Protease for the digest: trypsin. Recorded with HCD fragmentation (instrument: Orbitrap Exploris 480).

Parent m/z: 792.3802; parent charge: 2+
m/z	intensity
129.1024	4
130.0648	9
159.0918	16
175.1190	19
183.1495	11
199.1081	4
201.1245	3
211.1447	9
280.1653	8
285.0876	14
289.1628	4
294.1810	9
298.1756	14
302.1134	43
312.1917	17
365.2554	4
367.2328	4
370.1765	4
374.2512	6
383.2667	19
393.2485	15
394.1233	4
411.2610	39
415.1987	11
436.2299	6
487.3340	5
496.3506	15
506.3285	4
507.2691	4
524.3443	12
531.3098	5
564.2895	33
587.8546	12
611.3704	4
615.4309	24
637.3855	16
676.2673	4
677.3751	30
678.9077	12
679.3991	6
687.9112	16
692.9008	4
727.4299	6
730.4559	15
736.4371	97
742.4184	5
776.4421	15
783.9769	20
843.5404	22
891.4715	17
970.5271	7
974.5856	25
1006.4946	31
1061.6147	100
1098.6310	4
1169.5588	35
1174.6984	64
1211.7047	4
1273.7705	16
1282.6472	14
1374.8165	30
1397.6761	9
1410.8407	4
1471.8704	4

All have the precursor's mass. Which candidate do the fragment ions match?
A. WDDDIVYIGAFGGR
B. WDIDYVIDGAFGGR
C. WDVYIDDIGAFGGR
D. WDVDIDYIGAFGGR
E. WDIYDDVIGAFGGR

Chosen: E (WDIYDDVIGAFGGR).

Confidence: near certain, 99%
Interpreted peaks:
imm(W)	159.0918
y1	175.1190
y3	289.1628
b2	302.1134
int. YDD	394.1233
b3	415.1987
y4	436.2299
y5	507.2691
y6	564.2895
y7	677.3751
y8	776.4421
y9	891.4715
y10	1006.4946
y11	1169.5588
y12	1282.6472
y13	1397.6761